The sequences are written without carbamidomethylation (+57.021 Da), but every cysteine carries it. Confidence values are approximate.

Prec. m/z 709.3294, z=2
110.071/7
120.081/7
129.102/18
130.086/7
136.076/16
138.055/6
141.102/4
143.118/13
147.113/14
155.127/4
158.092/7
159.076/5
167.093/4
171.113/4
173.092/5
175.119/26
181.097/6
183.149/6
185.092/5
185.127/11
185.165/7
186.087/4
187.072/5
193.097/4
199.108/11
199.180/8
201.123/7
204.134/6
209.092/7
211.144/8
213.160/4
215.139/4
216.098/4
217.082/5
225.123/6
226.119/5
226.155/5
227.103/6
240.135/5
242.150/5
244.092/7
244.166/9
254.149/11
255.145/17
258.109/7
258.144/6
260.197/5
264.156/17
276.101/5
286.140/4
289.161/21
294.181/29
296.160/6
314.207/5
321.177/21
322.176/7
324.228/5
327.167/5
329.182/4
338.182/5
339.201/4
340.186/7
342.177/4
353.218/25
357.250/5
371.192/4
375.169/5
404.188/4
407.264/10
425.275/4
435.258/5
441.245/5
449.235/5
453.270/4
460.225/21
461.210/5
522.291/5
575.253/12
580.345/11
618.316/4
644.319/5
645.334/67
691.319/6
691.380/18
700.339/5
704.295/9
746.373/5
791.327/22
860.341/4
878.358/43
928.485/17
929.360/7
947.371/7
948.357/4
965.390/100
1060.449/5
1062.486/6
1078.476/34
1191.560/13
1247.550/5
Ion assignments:
158.092 → y1-NH3
175.119 → y1
199.108 → a2
209.092 → b2-H2O
227.103 → b2
289.161 → y3
314.207 → int. LLS
322.176 → b3-H2O
324.228 → int. PLL
340.186 → b3
404.188 → y4
425.275 → a4
435.258 → b4-H2O
453.270 → b4
461.210 → y5
522.291 → b5-H2O
575.253 → y6
704.295 → y7
791.327 → y8
860.341 → y9-H2O
878.358 → y9
948.357 → y10-NH3
965.390 → y10
1078.476 → y11
1191.560 → y12
Hits:
  EPLLSSSENGN[Deamidated]GGR | highly likely
  EPLLSSSEN[Deamidated]GNGGR | less likely
These differ only in where the modification sits.
Elemental formula: C56H92N18O25
Theoretical neutral mass: 1416.6481 Da
Share of listed intensity explained: 36%
Protein match: Rho guanine nucleotide exchange factor 1 (ARHGEF1, Q92888)
Location: 782-795
Neutral mass: 1416.644 Da

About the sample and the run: Sample origin: Homo sapiens. Sample details: clinical group: histologically normal; time: adult; material: B cells; extract: SDS-PAGE gel protein fractionation; method: gel fractionation, LTQ Orbitrap Elite; fraction: 05. Proteins were cut into peptides with trypsin. Fragmentation method: HCD.